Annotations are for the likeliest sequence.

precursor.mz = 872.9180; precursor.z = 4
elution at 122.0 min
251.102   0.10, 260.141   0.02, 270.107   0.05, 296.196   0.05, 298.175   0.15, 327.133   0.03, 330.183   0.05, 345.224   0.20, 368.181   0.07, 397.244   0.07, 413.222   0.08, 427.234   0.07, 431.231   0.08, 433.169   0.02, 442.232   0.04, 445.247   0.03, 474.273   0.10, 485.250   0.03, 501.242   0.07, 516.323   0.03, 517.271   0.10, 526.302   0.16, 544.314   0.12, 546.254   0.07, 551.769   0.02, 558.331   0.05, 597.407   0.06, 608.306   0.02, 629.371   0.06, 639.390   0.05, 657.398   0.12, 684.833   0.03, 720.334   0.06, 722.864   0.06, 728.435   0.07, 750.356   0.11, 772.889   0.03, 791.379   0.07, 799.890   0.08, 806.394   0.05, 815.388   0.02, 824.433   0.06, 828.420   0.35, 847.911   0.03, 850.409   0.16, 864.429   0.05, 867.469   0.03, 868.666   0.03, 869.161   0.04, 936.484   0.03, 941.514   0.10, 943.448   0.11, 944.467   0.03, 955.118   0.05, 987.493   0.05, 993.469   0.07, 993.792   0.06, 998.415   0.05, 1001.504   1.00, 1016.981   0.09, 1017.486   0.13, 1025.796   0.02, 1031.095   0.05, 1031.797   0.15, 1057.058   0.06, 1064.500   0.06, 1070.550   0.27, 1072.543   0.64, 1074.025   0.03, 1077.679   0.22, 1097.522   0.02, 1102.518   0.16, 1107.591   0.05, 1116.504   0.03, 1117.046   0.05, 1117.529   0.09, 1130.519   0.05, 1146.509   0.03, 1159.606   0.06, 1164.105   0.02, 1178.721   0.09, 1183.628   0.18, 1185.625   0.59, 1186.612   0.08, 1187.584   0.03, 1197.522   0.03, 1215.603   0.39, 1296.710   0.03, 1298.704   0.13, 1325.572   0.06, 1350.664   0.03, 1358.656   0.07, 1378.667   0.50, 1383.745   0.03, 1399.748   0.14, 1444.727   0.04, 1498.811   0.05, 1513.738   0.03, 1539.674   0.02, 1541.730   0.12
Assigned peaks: 345.224 y3 +LGR | 517.271 y5 +GD | 684.833 y14^2+ | 750.356 y15^2+ +M | 799.890 y16^2+ +V | 850.409 y17^2+ +T | 943.448 y18^2+ +W | 1016.981 y19^2+ +F | 1117.046 y21^2+ +SL | 955.118 y28^3+ | 993.469 y29^3+ +N[Deamidated] | 1064.500 y31^3+ +VN | 1097.522 y32^3+ +V | 298.175 b3 +TPV | 397.244 b4 +V | 1350.664 y14-18 | 791.379 y16-17^2+ | 608.306 b6-18 | 720.334 b15-17^2+ | 868.666 p-17^4+ | 1017.486 y19^2+ isotope
Top candidate: TPVVNN[Deamidated]GGGHANHSLFWTVMSPQGGGRPDGDLGR
Estimated confidence: 60%
Competing matches: TPVVNNGGGHAN[Deamidated]HSLFWTVMSPQGGGRPDGDLGR, 15%; TPVVN[Deamidated]NGGGHANHSLFWTVMSPQGGGRPDGDLGR, 10%; none of these, 15%

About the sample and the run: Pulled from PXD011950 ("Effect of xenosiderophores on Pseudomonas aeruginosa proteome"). The material is from Pseudomonas aeruginosa PAO1. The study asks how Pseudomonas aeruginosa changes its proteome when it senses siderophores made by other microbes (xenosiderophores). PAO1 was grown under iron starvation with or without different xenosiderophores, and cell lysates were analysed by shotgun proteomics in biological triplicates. Conditions of this sample: strain: PAO1; material: cell lysate; medium: iron-starvation medium. Digestion protease: trypsin. Instrument of acquisition: Q Exactive.